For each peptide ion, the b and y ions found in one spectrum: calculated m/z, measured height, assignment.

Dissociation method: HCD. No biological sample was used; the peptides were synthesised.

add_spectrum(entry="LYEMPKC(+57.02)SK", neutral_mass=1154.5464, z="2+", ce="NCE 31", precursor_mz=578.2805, ms2={619.323: (1.000, "y5"), 879.406: (0.630, "y7"), 277.155: (0.450, "b2"), 750.364: (0.400, "y6"), 406.197: (0.300, "b3"), 521.738: (0.300, "y8++"), 394.175: (0.190, "y3"), 1042.470: (0.190, "y8"), 375.685: (0.070, "y6++"), 440.207: (0.070, "y7++"), 147.113: (0.050, "y1"), 310.165: (0.040, "y5++"), 234.145: (0.030, "y2"), 537.238: (0.020, "b4"), 922.416: (0.010, "b7")})

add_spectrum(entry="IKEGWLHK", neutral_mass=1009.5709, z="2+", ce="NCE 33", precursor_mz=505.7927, ms2={769.399: (1.000, "y6"), 449.251: (0.480, "y7++"), 284.172: (0.430, "y2"), 640.357: (0.350, "y5"), 897.494: (0.280, "y7"), 147.113: (0.250, "y1"), 242.186: (0.130, "b2"), 397.256: (0.130, "y3"), 371.229: (0.100, "b3"), 614.330: (0.090, "b5"), 864.473: (0.060, "b7"), 583.335: (0.050, "y4"), 727.414: (0.040, "b6"), 385.203: (0.030, "y6++"), 428.250: (0.010, "b4")})

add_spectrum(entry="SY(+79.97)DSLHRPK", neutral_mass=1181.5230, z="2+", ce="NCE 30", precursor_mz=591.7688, ms2={537.326: (1.000, "y4"), 244.166: (0.930, "y2"), 400.267: (0.930, "y3"), 939.372: (0.830, "b7"), 737.442: (0.580, "y6"), 446.096: (0.540, "b3"), 331.069: (0.530, "b2"), 852.469: (0.470, "y7"), 426.738: (0.410, "y7++"), 650.410: (0.410, "y5"), 533.128: (0.360, "b4"), 783.271: (0.350, "b6"), 548.253: (0.290, "y8++"), 470.190: (0.150, "b7++"), 147.113: (0.080, "y1")})

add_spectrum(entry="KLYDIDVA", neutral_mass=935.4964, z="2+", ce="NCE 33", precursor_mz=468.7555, ms2={748.388: (1.000, "b6"), 520.277: (0.430, "b4"), 633.361: (0.230, "b5"), 189.123: (0.170, "y2"), 405.250: (0.140, "b3"), 847.456: (0.080, "b7"), 242.186: (0.060, "b2")})

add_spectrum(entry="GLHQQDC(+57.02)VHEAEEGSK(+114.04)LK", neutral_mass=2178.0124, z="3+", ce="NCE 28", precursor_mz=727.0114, ms2={936.431: (1.000, "y15++"), 975.511: (1.000, "y8"), 308.172: (0.815, "b3"), 538.241: (0.778, "b9++"), 602.762: (0.778, "b10++"), 1104.553: (0.741, "y9"), 621.310: (0.667, "y10++"), 938.415: (0.593, "b8"), 638.280: (0.556, "b11++"), 872.402: (0.519, "y14++"), 904.473: (0.519, "y7"), 646.388: (0.444, "y5"), 702.802: (0.407, "b12++"), 750.859: (0.407, "y12++"), 808.373: (0.407, "y13++"), 775.431: (0.370, "y6"), 1004.961: (0.370, "y16++"), 679.316: (0.296, "b6"), 1241.612: (0.296, "y10"), 436.230: (0.259, "b4"), 767.323: (0.259, "b13++"), 839.346: (0.222, "b7"), 1016.961: (0.222, "b17++"), 147.113: (0.185, "y1"), 564.289: (0.185, "b5"), 260.197: (0.148, "y2"), 795.834: (0.111, "b14++"), 960.419: (0.111, "b16++"), 589.367: (0.074, "y4")})

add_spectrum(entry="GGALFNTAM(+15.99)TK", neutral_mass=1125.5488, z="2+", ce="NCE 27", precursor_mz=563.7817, ms2={828.392: (1.000, "y7"), 681.324: (0.630, "y6"), 186.087: (0.320, "b3"), 299.171: (0.230, "b4"), 567.281: (0.190, "y5"), 466.233: (0.130, "y4"), 941.476: (0.110, "y8"), 446.240: (0.090, "b5"), 471.242: (0.080, "y8++"), 248.160: (0.070, "y2"), 395.196: (0.070, "y3"), 414.700: (0.040, "y7++"), 147.113: (0.030, "y1"), 506.760: (0.020, "y9++"), 115.050: (0.010, "b2"), 661.330: (0.010, "b7")})

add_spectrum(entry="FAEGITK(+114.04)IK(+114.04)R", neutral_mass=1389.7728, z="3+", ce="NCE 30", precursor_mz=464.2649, ms2={530.341: (1.000, "y3"), 873.526: (0.710, "y5"), 437.267: (0.650, "y5++"), 219.113: (0.640, "b2"), 417.257: (0.630, "y2"), 175.119: (0.460, "y1"), 522.320: (0.380, "y7++"), 772.479: (0.380, "y4"), 622.359: (0.360, "y9++"), 586.841: (0.300, "y8++"), 493.809: (0.240, "y6++"), 386.743: (0.160, "y4++"), 1043.632: (0.090, "y7"), 405.177: (0.070, "b4"), 348.155: (0.060, "b3"), 986.611: (0.040, "y6"), 518.261: (0.030, "b5"), 265.674: (0.020, "y3++")})

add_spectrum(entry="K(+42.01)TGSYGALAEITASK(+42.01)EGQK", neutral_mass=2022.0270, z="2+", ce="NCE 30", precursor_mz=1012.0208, ms2={890.458: (1.000, "y8"), 1203.622: (1.000, "y11"), 1003.542: (0.820, "y9"), 1132.584: (0.680, "y10"), 718.373: (0.670, "y6"), 1444.764: (0.590, "y14"), 1316.706: (0.540, "y12"), 891.457: (0.500, "b9"), 272.160: (0.450, "b2"), 1133.584: (0.450, "b11"), 789.410: (0.440, "y7"), 332.193: (0.290, "y3"), 461.235: (0.280, "y4"), 631.341: (0.250, "y5"), 329.182: (0.230, "b3"), 416.214: (0.220, "b4"), 1607.828: (0.170, "y15"), 147.113: (0.150, "y1"), 820.420: (0.090, "b8"), 1387.743: (0.090, "y13"), 1751.881: (0.090, "y17"), 579.277: (0.080, "b5"), 1020.500: (0.060, "b10"), 275.171: (0.050, "y2")})